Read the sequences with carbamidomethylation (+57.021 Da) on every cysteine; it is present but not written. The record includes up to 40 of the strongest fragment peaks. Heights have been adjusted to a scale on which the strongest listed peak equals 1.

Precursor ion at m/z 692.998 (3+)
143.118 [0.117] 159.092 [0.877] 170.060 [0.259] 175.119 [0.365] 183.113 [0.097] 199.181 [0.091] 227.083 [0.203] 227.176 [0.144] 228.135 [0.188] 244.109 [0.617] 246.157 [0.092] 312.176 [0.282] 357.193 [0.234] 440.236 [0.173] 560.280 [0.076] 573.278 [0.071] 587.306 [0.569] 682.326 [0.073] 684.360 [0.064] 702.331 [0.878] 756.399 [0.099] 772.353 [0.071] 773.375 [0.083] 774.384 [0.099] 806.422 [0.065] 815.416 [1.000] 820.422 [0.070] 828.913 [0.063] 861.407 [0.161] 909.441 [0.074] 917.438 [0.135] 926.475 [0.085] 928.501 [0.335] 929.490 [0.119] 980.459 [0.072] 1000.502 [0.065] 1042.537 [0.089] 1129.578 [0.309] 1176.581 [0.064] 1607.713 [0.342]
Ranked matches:
- WGLLTDDM(+15.99)SNLLDFQHR - firm, 99%
Mods: oxidation on M8 | Elemental formula: C91H137N25O29S | Matched intensity: 75% | Protein: NAD-dependent malic enzyme (maeA, Q9HYD5) | Taxon: Pseudomonas aeruginosa | Order not shown by the fragments: W1-G2, T5-M8
Peak identities:
| m/z | ion |
|---|---|
| 159.092 | immonium W |
| 175.119 | y1 |
| 199.181 | internal LL-CO |
| 227.176 | internal LL |
| 228.135 | internal NL |
| 244.109 | b2 |
| 312.176 | y2 |
| 357.193 | b3 |
| 440.236 | y3 |
| 587.306 | y4 |
| 702.331 | y5 |
| 815.416 | y6 |
| 917.438 | y15^2+ |
| 928.501 | y7 |
| 1042.537 | y8 |
| 1129.578 | y9 |
| 1607.713 | y13 |

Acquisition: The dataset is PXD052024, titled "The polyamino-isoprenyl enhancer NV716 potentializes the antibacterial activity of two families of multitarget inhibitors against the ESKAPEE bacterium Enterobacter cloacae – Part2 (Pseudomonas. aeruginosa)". Sample organism: Pseudomonas aeruginosa BWHPSA046. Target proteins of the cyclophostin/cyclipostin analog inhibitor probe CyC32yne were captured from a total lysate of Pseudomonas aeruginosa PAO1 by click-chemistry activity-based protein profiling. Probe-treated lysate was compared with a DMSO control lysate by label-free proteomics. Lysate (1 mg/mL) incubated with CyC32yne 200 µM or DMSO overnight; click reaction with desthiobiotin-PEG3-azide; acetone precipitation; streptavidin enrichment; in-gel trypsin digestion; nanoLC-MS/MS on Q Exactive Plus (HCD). Digestion of the proteins employed trypsin. Instrument of acquisition: Q Exactive Plus. Note that fragments of known charge are reported as if singly charged.